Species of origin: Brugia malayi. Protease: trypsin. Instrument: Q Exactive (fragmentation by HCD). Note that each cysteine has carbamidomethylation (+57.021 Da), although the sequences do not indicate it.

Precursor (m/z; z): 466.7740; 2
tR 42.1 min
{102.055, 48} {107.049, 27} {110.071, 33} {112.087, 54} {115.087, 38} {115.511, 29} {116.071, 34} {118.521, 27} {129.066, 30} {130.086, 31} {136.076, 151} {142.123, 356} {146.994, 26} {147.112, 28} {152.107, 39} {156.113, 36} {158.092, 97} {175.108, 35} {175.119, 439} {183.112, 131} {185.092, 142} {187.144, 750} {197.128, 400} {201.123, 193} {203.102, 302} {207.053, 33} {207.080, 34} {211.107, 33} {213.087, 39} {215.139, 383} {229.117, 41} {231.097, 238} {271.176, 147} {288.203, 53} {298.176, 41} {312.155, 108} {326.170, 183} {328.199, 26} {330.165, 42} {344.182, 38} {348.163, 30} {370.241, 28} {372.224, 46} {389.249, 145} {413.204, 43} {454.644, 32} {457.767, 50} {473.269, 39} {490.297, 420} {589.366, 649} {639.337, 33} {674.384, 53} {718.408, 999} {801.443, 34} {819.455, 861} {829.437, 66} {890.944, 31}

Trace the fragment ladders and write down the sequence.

The precursor at m/z 466.7740, charge 2+, has a neutral mass of 931.533 Da.

y ladder from the C-terminus, baseline water + proton = 19.018:
y1 175.119: +156.101 = R
y2 288.203: +113.084 = L/I
y3 389.249: +101.046 = T
y4 490.297: +101.048 = T
y5 589.366: +99.069 = V
y6 718.408: +129.042 = E
y7 819.455: +101.047 = T
Taking the last y ion from MH+ leaves 113.09 = L/I

b series, read from the N-terminus, starting from a proton (1.007):
b2 215.139: +214.132 = a gap (could be L/I + T, in either order)
b3 344.182: +129.043 = E

matched_peptide = ITEVTTIR; calculated_mass = 931.534 Da. Caveat: nothing in these steps tells L from I.

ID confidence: firm
Annotated peaks: 102.055 imm E, 112.087 imm R-17, 158.092 y1-17, 175.108 TT-28 internal, 175.119 y1, 183.112 VT-18 internal, 185.092 TT-18 internal, 187.144 a2, 197.128 b2-18, 201.123 VT internal, 203.102 TT internal, 211.107 EV-18 internal, 213.087 TE-18 internal, 215.139 b2, 229.117 EV internal, 231.097 TE internal, 271.176 y2-17, 288.203 y2, 312.155 TEV-18 internal, 326.170 b3-18, 330.165 TEV internal, 344.182 b3, 372.224 y3-17, 389.249 y3, 457.767 parent-18^2, 473.269 y4-17, 490.297 y4, 589.366 y5, 718.408 y6, 801.443 y7-18, 819.455 y7